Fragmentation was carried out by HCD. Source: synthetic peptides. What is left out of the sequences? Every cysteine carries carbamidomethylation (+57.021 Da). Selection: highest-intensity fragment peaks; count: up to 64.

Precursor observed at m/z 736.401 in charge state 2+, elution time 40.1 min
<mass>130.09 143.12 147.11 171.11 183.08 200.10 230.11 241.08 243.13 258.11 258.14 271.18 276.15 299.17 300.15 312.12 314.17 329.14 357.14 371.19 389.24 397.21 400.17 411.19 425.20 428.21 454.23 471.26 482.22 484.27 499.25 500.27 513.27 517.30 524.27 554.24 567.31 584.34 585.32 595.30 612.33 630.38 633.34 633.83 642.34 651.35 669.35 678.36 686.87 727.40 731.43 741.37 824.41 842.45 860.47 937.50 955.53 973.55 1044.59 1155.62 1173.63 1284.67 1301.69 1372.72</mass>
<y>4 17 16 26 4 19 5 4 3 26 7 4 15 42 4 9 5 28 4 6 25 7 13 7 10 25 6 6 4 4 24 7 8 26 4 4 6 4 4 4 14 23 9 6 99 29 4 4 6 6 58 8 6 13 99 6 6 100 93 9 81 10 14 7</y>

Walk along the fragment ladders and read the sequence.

Precursor record: m/z 736.401 | charge 2+ | neutral mass 1470.787 Da.

y ladder, read from the C-terminal end, beginning with water plus a proton (19.018):
y1 147.11: +128.09 = K
y2 276.15: +129.04 = E
y3 389.24: +113.09 = L/I
y4 517.30: +128.06 = Q
y5 630.38: +113.08 = L/I
y6 731.43: +101.05 = T
y7 860.47: +129.04 = E
y8 973.55: +113.08 = L/I
y9 1044.59: +71.04 = A
y10 1173.63: +129.04 = E
y11 1301.69: +128.06 = Q
y12 1372.72: +71.03 = A
The last y ion falls 99.07 short of MH+, which corresponds to V

Series: b; read from: N-terminus; start: a proton (1.007):
b2 171.11: +170.10 = perhaps A + V, or G + L/I (order unknown)
b3 299.17: +128.06 = Q
b4 428.21: +129.04 = E
b5 499.25: +71.04 = A
b6 612.33: +113.08 = L/I
b7 741.37: +129.04 = E

The peptide that matches is VAQEALETLQLEK, with a calculated mass of 1470.793 Da. The ladders do not distinguish L from I.

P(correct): 99%
Ions assigned: 973.55: y8, 642.34: y11-H2O²⁺, 860.47: y7, 1044.59: y9, 1173.63: y10, 731.43: y6, 299.17: b3, 651.35: y11²⁺, 329.14: internal AQE, 171.11: b2, 517.30: y4, 258.11: internal QE, 389.24: y3, 428.21: b4, 499.25: b5, 630.38: y5, 200.10: internal AQ, 143.12: a2, 147.11: y1, 276.15: y2, 1301.69: y11, 612.33: b6, 842.45: y7-H2O, 1284.67: y11-NH3, 1155.62: y10-H2O, 741.37: b7, 411.19: b4-NH3, 1372.72: y12, 500.27: y4-NH3, 258.14: y2-H2O, 471.26: a5, 727.40: parent-H2O²⁺, 937.50: b9-H2O, 824.41: b8-H2O, 686.87: y12²⁺, 371.19: internal QLE, 314.17: internal EAL, 230.11: internal QE-CO, 595.30: b6-NH3, 130.09: y1-NH3, 678.36: y12-NH3²⁺, 484.27: internal LQLE, 584.34: a6, 482.22: b5-NH3, 271.18: a3, 243.13: internal LE